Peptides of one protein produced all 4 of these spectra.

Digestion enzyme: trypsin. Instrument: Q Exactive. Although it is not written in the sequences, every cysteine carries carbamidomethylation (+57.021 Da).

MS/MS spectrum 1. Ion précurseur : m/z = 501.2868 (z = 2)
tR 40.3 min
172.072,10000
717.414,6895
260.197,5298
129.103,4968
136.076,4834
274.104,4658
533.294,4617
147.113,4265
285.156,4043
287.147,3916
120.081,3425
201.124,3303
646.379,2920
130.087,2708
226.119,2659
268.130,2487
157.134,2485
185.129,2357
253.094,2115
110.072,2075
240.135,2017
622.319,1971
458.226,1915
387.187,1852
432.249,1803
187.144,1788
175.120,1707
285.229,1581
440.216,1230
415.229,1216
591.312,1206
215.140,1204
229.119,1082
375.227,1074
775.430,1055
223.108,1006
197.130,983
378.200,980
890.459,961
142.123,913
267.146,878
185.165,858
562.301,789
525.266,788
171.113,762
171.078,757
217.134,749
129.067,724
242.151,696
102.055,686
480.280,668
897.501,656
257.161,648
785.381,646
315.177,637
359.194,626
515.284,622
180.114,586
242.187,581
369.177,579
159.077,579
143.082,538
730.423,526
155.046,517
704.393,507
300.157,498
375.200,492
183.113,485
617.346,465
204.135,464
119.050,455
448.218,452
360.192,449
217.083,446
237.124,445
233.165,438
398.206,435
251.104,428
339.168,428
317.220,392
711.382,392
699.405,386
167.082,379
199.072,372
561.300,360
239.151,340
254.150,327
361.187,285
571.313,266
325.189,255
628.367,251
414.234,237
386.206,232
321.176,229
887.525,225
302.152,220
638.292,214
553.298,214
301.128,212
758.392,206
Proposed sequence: NGIALTGDLK
Confidence: 0.99
Labelled peaks: 147.113 is y1 | 260.197 is y2 | 375.227 is y3 | 432.249 is y4 | 533.294 is y5 | 646.379 is y6 | 717.414 is y7 | 887.525 is y9 | 172.072 is b2 | 285.156 is b3 | 129.103 is y1-H2O | 130.087 is y1-NH3 | 242.187 is y2-H2O | 414.234 is y4-H2O | 515.284 is y5-H2O | 628.367 is y6-H2O | 315.177 is y6-NH3++ | 699.405 is y7-H2O | 155.046 is b2-NH3 | 268.130 is b3-NH3 | 339.168 is b4-NH3 | 553.298 is b6-NH3 | 257.161 is a3 | 242.151 is GIA internal | 274.104 is TGD internal | 387.187 is LTGD internal
Probably co-isolated: ITYPFGSSK/2 at m/z 500.26, with 215.140 is b2 | 321.176 is y3 | 378.200 is y4 | 525.266 is y5 | 622.319 is y6 | 785.381 is y7

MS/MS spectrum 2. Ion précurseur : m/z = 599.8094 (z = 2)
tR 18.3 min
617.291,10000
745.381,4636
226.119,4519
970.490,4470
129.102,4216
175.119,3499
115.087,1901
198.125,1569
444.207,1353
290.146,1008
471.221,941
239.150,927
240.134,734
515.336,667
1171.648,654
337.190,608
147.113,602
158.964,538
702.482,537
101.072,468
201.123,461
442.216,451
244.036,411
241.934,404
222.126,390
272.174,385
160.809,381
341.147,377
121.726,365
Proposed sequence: IDPQKPTEDR
Confidence: 0.99
Labelled peaks: 175.119 is y1 | 290.146 is y2 | 617.291 is y5 | 745.381 is y6 | 970.490 is y8 | 201.123 is a2 | 198.125 is PQ-CO internal | 226.119 is PQ internal | 341.147 is DPQ internal | 101.072 is Imm-Q

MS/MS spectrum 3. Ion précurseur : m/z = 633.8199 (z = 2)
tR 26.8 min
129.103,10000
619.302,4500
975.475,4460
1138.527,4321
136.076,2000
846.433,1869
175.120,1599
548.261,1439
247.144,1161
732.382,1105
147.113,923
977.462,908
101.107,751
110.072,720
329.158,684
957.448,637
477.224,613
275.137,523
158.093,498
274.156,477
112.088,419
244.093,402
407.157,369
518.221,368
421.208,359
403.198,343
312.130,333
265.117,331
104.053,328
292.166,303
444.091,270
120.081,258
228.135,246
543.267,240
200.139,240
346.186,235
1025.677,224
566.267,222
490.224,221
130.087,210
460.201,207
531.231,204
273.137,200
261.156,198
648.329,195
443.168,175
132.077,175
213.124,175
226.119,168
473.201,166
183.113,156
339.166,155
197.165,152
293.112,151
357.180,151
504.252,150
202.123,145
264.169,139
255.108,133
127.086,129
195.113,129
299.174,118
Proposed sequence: KYENIAAMGNR
Confidence: 0.99
Labelled peaks: 175.120 is y1 | 346.186 is y3 | 477.224 is y4 | 548.261 is y5 | 619.302 is y6 | 732.382 is y7 | 846.433 is y8 | 975.475 is y9 | 1138.527 is y10 | 292.166 is b2 | 421.208 is b3 | 648.329 is b5 | 158.093 is y1-NH3 | 329.158 is y3-NH3 | 460.201 is y4-NH3 | 531.231 is y5-NH3 | 957.448 is y9-H2O | 274.156 is b2-H2O | 275.137 is b2-NH3 | 403.198 is b3-H2O | 518.221 is b4-NH3 | 101.107 is a1 | 264.169 is a2 | 200.139 is NI-CO internal | 228.135 is NI internal | 244.093 is EN internal | 265.117 is YE-CO internal | 293.112 is YE internal | 299.174 is NIA internal | 339.166 is ENI-H2O internal | 357.180 is ENI internal | 407.157 is YEN internal | 104.053 is Imm-M | 112.088 is Imm-R-NH3 | 136.076 is Imm-Y

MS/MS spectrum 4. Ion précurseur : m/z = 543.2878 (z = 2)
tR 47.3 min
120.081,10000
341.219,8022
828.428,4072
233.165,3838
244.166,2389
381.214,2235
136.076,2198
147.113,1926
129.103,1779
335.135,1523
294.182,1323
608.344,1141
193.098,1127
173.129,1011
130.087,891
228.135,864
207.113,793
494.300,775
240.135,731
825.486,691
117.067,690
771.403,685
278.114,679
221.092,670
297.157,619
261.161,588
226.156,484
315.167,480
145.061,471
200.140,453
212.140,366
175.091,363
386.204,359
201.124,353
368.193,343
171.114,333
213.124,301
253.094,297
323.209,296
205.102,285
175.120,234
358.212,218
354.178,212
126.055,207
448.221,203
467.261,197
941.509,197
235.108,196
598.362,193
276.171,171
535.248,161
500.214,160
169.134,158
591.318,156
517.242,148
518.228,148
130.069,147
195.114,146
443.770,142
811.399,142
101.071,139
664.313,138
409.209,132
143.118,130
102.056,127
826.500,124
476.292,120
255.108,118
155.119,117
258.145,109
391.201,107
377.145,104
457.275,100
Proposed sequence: GSIGYNLSFK
Confidence: 0.99
Labelled peaks: 147.113 is y1 | 294.182 is y2 | 381.214 is y3 | 494.300 is y4 | 608.344 is y5 | 771.403 is y6 | 386.204 is y6++ | 828.428 is y7 | 941.509 is y8 | 145.061 is b2 | 258.145 is b3 | 315.167 is b4 | 129.103 is y1-H2O | 130.087 is y1-NH3 | 276.171 is y2-H2O | 476.292 is y4-H2O | 591.318 is y5-NH3 | 811.399 is y7-NH3 | 240.135 is b3-H2O | 297.157 is b4-H2O | 117.067 is a2 | 143.118 is IG-CO internal | 171.114 is IG internal | 173.129 is SI-CO internal | 193.098 is GY-CO internal | 200.140 is NL-CO internal | 201.124 is SI internal | 207.113 is SF-CO internal | 221.092 is GY internal | 228.135 is NL internal | 235.108 is SF internal | 278.114 is YN internal | 335.135 is GYN internal | 391.201 is YNL internal | 448.221 is IGYN internal | 120.081 is Imm-F | 136.076 is Imm-Y

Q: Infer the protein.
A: Uncharacterized protein (HMPREF9195_00692, A0AA87TGZ4, Treponema medium).

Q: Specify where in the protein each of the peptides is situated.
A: NGIALTGDLK (55-64), IDPQKPTEDR (234-243), KYENIAAMGNR (410-420), GSIGYNLSFK (488-497).

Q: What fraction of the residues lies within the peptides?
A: Coverage = 41/503 residues = 8%.